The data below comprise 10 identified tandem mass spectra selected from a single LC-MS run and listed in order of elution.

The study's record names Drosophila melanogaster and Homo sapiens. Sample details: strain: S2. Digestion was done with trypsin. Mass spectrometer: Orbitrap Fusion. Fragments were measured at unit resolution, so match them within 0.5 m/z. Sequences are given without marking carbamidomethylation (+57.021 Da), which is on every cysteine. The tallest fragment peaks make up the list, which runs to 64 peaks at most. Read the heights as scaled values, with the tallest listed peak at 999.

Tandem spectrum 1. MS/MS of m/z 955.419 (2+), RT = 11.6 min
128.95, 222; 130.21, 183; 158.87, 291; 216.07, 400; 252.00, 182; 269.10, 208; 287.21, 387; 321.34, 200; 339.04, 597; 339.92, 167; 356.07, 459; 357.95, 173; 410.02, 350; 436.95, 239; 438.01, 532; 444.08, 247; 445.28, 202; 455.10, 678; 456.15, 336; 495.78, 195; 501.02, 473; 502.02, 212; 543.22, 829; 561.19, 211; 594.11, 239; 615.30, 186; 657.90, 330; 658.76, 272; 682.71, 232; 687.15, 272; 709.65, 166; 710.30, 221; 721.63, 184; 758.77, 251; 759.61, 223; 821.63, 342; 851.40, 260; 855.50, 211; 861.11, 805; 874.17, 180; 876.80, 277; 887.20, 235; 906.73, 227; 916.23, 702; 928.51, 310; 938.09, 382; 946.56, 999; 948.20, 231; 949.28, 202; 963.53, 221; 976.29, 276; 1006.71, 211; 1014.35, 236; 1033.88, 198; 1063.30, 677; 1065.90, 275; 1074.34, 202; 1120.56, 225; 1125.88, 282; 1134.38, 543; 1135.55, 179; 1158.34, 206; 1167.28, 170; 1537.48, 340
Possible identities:
1) QSASVSSEASDSSDAGPEAK: 90%
Marked peaks:
  128.95 y(1)-H2O
  216.07 b(2)
  269.10 b(3)-H2O
  287.21 b(3)
  356.07 b(4)-H2O
  444.08 y(4)
  455.10 b(5)-H2O
  501.02 y(5)
  502.02 y(5) isotope
  543.22 b(6)-NH3
  687.15 y(7)
  710.30 y(15)-H2O²⁺
  861.11 y(9)
  916.23 b(10)-H2O
  946.56 precursor-H2O²⁺
  976.29 y(10)
  1063.30 y(11)
  1134.38 y(12)
  1135.55 y(12) isotope

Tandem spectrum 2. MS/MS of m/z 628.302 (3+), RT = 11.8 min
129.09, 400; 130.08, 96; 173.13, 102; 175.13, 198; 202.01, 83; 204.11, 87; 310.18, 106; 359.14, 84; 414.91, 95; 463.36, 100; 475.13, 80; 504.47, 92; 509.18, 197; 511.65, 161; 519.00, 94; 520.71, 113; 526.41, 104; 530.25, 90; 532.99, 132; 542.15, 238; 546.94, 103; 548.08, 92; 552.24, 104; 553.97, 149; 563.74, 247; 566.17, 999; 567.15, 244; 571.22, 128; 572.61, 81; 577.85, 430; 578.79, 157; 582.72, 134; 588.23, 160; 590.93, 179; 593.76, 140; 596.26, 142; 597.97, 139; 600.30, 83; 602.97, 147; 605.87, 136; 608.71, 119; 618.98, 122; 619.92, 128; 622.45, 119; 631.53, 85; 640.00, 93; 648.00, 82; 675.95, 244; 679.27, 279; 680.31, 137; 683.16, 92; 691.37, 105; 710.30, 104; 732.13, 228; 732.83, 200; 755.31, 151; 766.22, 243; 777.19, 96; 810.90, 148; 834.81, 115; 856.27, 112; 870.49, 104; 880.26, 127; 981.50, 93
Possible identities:
1) IDKGSSPSSGSNSLGGNYR: 90%
Marked peaks:
  175.13 y(1)
  509.18 y(4)
  566.17 y(5)
  567.15 y(5) isotope
  571.22 b(6)-NH3
  588.23 b(6)
  602.97 b(13)²⁺
  622.45 precursor-H2O³⁺
  679.27 y(6)
  680.31 y(6) isotope
  766.22 y(7)
  880.26 y(8)

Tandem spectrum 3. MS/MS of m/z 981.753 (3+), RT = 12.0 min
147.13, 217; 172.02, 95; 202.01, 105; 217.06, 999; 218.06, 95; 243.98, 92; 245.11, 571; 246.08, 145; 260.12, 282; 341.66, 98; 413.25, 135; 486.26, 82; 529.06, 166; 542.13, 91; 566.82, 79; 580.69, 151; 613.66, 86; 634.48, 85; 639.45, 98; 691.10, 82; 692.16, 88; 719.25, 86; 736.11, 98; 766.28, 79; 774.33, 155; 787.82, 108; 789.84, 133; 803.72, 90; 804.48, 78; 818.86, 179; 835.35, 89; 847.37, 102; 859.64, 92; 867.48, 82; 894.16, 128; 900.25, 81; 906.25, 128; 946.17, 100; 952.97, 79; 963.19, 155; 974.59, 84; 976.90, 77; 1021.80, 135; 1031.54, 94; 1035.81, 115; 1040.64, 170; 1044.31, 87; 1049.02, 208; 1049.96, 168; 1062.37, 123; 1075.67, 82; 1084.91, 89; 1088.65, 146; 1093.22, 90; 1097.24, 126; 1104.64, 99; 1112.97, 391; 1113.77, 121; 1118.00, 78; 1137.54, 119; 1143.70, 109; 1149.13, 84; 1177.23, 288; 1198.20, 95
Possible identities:
1) MIVSCGAGAGNNSSNSSSSNNSSHSSSDIK: 90%
Marked peaks:
  147.13 y(1)
  217.06 a(2)
  245.11 b(2)
  260.12 y(2)
  413.25 b(4)-H2O
  566.82 b(12)²⁺
  719.25 b(7)
  766.28 y(24)³⁺
  847.37 b(9)
  906.25 y(18)²⁺
  1049.02 y(21)²⁺
  1084.91 y(22)²⁺
  1112.97 y(23)²⁺
  1177.23 y(25)²⁺
  1198.20 b(25)²⁺

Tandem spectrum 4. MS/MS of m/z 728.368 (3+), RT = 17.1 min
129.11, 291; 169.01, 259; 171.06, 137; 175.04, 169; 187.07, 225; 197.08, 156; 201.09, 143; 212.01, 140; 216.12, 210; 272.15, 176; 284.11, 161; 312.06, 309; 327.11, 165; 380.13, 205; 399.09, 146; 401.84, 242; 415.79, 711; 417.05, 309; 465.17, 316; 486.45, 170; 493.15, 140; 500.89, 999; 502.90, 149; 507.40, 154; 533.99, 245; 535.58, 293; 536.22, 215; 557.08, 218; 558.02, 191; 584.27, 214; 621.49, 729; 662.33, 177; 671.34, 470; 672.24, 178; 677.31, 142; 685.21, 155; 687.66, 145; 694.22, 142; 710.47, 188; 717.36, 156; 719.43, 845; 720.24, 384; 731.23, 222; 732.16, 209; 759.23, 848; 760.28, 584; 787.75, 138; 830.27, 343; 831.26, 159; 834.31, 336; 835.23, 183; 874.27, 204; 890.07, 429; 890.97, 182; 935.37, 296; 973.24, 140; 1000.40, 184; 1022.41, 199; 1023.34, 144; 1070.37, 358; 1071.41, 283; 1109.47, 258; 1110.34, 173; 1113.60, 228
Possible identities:
1) NVQHVDHVALPVDPNAGSASR: 90%
Marked peaks:
  175.04 y(1)
  380.13 y(8)²⁺
  415.79 b(7)²⁺
  465.17 b(8)²⁺
  500.89 b(9)²⁺
  535.58 y(11)²⁺
  557.08 b(10)²⁺
  662.33 y(7)
  677.31 y(14)²⁺
  759.23 y(8)
  830.27 b(7)
  831.26 b(7) isotope
  874.27 y(9)
  973.24 y(10)
  1000.40 b(9)
  1070.37 y(11)
  1071.41 y(11) isotope
  1113.60 b(10)

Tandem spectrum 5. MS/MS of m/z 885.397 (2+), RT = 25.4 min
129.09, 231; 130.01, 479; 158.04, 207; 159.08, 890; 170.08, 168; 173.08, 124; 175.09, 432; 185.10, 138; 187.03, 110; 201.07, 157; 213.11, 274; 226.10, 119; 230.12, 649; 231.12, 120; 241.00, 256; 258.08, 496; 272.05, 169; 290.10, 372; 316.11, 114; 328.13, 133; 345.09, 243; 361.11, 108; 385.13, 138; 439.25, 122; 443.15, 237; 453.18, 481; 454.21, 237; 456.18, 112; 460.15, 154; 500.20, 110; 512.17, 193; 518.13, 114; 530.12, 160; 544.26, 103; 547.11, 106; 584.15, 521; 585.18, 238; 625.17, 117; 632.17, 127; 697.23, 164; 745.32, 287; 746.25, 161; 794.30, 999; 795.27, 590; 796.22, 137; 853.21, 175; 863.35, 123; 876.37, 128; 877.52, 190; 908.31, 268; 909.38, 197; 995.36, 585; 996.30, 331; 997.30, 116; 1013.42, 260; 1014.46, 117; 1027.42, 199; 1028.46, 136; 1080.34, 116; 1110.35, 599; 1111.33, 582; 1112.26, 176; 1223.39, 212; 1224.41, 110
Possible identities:
1) WASDSLDSNPIMYDR: 99%
Marked peaks:
  158.04 y(1)-NH3
  175.09 y(1)
  230.12 a(2)
  258.08 b(2)
  272.05 y(2)-H2O
  290.10 y(2)
  345.09 b(3)
  453.18 y(3)
  460.15 b(4)
  547.11 b(5)
  584.15 y(4)
  585.18 y(4) isotope
  632.17 a(6)
  697.23 y(5)
  794.30 y(6)
  795.27 y(6) isotope
  876.37 precursor-H2O²⁺
  908.31 y(7)
  909.38 y(7) isotope
  995.36 y(8)
  996.30 y(8) isotope
  1110.35 y(9)
  1223.39 y(10)
  1224.41 y(10) isotope

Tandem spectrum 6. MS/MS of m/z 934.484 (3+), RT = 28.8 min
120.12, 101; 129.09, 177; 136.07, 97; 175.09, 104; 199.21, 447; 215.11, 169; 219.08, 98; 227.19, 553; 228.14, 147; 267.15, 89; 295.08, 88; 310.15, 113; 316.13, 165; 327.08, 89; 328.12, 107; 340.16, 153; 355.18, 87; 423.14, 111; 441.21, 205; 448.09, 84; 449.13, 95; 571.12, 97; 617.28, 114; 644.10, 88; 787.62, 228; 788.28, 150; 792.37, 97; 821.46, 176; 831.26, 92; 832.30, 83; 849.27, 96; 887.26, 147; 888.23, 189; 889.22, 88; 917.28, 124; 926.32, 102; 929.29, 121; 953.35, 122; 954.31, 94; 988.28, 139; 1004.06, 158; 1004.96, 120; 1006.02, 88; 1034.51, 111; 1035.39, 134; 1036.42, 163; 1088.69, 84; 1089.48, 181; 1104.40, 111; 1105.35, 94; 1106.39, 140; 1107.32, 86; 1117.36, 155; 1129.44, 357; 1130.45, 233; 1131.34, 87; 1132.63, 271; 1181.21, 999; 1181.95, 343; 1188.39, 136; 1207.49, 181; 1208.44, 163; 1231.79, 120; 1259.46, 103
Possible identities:
1) LLLTPSGITDYDGVVKPTNTSYGFSR: 90%
Marked peaks:
  120.12 imm. F
  136.07 imm. Y
  175.09 y(1)
  199.21 a(2)
  227.19 b(2)
  340.16 b(3)
  423.14 b(4)-H2O
  441.21 b(4)
  448.09 y(4)-H2O
  821.46 y(23)³⁺
  953.35 y(17)²⁺
  1004.06 y(18)²⁺
  1034.51 b(20)-H2O²⁺
  1089.48 y(20)²⁺
  1129.44 y(10)
  1130.45 y(10) isotope
  1132.63 y(21)²⁺
  1181.21 y(22)²⁺
  1231.79 y(23)²⁺

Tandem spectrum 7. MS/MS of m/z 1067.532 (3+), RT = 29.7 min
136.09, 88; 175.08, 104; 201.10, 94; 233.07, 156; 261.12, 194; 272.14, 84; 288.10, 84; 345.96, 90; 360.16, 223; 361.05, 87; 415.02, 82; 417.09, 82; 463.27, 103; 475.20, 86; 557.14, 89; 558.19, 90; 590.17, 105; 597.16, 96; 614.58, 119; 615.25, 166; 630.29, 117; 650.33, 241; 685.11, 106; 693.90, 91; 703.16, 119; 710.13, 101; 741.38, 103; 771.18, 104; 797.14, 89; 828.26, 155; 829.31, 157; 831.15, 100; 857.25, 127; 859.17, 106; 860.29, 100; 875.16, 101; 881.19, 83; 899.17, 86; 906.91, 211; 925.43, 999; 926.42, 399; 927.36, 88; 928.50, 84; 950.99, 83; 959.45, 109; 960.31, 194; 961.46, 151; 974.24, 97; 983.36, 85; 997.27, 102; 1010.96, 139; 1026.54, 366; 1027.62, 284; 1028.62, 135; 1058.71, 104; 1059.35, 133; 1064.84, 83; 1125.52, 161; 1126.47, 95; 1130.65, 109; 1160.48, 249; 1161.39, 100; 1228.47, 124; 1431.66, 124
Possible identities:
1) QPFSDPVQTEVASEESVSSAVTPPPSSSLIK: 90%
Marked peaks:
  463.27 y(9)²⁺
  557.14 b(5)-H2O
  771.18 b(7)
  828.26 y(8)
  857.25 b(16)-H2O²⁺
  906.91 b(17)-H2O²⁺
  925.43 y(9)
  926.42 y(9) isotope
  959.45 b(18)²⁺
  983.36 b(9)-NH3
  1026.54 y(10)
  1027.62 y(10) isotope
  1125.52 y(11)
  1126.47 y(11) isotope
  1228.47 b(11)

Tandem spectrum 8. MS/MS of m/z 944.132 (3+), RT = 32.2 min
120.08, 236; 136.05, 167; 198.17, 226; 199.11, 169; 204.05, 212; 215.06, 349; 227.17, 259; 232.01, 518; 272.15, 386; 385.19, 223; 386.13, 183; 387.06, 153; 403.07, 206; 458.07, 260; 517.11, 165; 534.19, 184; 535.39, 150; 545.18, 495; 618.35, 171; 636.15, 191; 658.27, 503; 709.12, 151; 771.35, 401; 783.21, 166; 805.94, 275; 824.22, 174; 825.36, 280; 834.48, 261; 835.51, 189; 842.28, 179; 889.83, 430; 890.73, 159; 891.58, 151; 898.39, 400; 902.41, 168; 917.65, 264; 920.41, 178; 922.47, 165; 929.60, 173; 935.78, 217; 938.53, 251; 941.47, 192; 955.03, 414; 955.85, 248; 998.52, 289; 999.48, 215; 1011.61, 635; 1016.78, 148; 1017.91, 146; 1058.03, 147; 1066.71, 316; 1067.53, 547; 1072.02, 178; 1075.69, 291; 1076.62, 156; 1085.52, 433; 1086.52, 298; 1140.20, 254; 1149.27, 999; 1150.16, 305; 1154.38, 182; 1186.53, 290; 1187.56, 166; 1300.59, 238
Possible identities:
1) ACGNMFQLLQGHSAETSGGLLICLPR: 99%
Marked peaks:
  120.08 imm. F
  204.05 a(2)
  232.01 b(2)
  272.15 y(2)
  385.19 y(3)
  403.07 b(4)
  517.11 b(5)-NH3
  534.19 b(5)
  545.18 y(4)
  658.27 y(5)
  771.35 y(6)
  805.94 y(15)²⁺
  825.36 y(16)-H2O²⁺
  834.48 y(16)²⁺
  898.39 y(17)²⁺
  920.41 y(25)³⁺
  941.47 y(8)
  955.03 y(18)²⁺
  998.52 y(9)
  999.48 y(9) isotope
  1011.61 y(19)²⁺
  1067.53 y(10)-H2O
  1075.69 y(20)²⁺
  1085.52 y(10)
  1086.52 y(10) isotope
  1140.20 y(21)-H2O²⁺
  1149.27 y(21)²⁺
  1186.53 y(11)
  1187.56 y(11) isotope
  1300.59 y(24)²⁺

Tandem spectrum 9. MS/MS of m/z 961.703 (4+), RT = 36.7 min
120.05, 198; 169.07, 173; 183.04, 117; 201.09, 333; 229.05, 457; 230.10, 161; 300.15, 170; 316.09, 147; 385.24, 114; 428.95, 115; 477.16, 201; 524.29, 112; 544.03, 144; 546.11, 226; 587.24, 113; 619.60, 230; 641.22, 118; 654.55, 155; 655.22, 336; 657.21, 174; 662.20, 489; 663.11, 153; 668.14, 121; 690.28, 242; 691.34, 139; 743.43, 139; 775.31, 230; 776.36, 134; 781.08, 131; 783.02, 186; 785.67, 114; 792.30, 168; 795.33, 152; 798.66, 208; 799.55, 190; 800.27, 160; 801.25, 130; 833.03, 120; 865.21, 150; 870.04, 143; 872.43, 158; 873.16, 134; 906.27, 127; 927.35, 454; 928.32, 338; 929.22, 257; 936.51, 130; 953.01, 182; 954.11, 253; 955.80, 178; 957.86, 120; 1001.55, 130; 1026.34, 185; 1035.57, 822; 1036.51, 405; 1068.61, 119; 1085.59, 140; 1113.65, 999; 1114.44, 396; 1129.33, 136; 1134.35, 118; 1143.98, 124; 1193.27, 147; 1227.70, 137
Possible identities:
1) APPAATHESSTEEAPLPSVFDLPSFMNNMLGQGSSAR: 90%
Marked peaks:
  120.05 imm. F
  169.07 b(2)
  229.05 y(2)-NH3
  316.09 y(3)-NH3
  477.16 y(5)
  587.24 y(6)-H2O
  655.22 b(13)²⁺
  662.20 y(7)
  663.11 y(7) isotope
  690.28 b(14)²⁺
  775.31 y(8) or b(8)
  795.33 b(16)²⁺
  906.27 y(9)
  1001.55 b(20)-H2O²⁺
  1134.35 y(11)

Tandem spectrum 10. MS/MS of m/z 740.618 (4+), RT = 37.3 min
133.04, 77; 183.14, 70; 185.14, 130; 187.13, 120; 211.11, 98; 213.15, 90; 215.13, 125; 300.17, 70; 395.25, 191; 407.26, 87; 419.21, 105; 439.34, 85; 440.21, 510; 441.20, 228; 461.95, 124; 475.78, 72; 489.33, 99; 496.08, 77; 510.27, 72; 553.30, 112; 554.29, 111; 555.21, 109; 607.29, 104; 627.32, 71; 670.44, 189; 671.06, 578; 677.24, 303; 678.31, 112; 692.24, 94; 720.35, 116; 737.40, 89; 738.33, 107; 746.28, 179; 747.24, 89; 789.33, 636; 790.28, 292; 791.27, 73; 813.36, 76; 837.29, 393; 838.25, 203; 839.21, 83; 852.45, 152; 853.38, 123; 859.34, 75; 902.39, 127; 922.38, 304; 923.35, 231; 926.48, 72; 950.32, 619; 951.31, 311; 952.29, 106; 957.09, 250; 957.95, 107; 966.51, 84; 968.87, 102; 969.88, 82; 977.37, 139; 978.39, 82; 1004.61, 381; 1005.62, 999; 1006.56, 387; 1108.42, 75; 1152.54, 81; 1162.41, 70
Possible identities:
1) YRELDCLPPLVEALQEMLPHCTFK: 90%
Marked peaks:
  395.25 y(3) or y(6)²⁺
  419.21 b(6)²⁺
  475.78 b(7)²⁺
  555.21 y(4)
  671.06 y(17)³⁺
  677.24 b(5)
  678.31 b(5) isotope
  692.24 y(5)
  738.33 y(12)²⁺
  789.33 y(6)
  790.28 y(6) isotope
  837.29 b(6)
  838.25 b(6) isotope
  902.39 y(7)
  922.38 a(7)
  950.32 b(7)
  951.31 b(7) isotope
  957.09 y(16)²⁺
  1005.62 y(17)²⁺
  1162.41 y(9)